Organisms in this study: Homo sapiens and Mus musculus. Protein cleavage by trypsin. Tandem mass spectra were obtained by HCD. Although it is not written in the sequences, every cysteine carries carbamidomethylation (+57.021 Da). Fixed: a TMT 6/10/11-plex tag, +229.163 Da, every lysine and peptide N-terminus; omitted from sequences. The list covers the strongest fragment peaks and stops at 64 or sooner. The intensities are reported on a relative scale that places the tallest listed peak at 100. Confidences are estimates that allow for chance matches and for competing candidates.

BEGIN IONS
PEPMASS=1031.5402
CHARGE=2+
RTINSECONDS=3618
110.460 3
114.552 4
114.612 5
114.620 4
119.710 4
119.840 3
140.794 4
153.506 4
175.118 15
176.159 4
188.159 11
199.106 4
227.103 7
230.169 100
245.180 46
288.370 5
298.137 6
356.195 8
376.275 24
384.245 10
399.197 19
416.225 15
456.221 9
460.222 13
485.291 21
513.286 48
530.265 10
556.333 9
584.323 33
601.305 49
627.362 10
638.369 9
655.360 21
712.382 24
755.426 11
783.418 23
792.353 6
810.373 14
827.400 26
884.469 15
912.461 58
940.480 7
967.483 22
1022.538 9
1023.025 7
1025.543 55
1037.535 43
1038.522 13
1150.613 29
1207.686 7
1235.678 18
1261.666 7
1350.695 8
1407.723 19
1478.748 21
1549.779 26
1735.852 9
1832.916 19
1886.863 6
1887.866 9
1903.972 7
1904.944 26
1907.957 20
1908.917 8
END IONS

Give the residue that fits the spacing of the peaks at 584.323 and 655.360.
Spacing 71.037 -> alanine (A), residue mass 71.037.

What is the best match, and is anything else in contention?
* PGEAAGAELPLPEAGGPGSR (99%)

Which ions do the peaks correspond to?
175.118 is y1, 199.106 is internal-PE-CO, 227.103 is internal-PE, 230.169 is cleaved tag, 298.137 is internal-PEA, 384.245 is b2, 399.197 is y4-NH3, 416.225 is y4, 456.221 is y5-NH3, 485.291 is a3, 513.286 is b3, 530.265 is y6, 584.323 is b4, 601.305 is y7, 627.362 is a5, 655.360 is b5, 712.382 is b6, 755.426 is a7, 783.418 is b7, 810.373 is y9-NH3, 827.400 is y9, 884.469 is a8, 912.461 is b8, 940.480 is y10, 1022.538 is p-H2O²⁺, 1023.025 is p-NH3²⁺, 1025.543 is b9, 1037.535 is y11, 1150.613 is y12, 1207.686 is a11, 1235.678 is b11, 1350.695 is y14, 1407.723 is y15, 1478.748 is y16, 1549.779 is y17, 1735.852 is y19